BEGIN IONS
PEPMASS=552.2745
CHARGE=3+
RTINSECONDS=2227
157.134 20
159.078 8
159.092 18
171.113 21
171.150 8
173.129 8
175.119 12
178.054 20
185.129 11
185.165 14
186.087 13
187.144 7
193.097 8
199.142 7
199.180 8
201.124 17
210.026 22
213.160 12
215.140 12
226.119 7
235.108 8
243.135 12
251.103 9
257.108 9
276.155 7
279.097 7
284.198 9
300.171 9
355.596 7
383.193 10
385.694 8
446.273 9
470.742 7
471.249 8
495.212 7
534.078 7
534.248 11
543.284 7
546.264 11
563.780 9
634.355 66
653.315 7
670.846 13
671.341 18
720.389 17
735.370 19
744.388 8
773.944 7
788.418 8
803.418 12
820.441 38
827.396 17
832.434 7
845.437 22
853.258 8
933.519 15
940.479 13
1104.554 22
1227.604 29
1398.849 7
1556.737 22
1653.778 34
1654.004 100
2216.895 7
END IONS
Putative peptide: ANELTWHDVLAEEK
ID confidence: confident
PTMs: none
Formula: C73H111N19O25
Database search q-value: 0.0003
Precursor neutral mass: 1653.802 Da
Peaks accounted for: 159.092 (imm(W)), 186.087 (b2), 276.155 (y2), 470.742 (y8 2+), 546.264 (p-H2O 3+), 563.780 (y9 2+), 670.846 (y11 2+), 671.341 (y11 2+ 13C), 735.370 (y12 2+), 803.418 (y7), 940.479 (y8), 1227.604 (y10)

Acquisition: Tagged SARS-CoV-2 proteins expressed in human cells, affinity purified with interacting host proteins, digested and analysed by LC-MS/MS on a Q Exactive Plus; results processed with MaxQuant. Enzyme used for proteolysis: trypsin. The peptides were measured on Q Exactive Plus.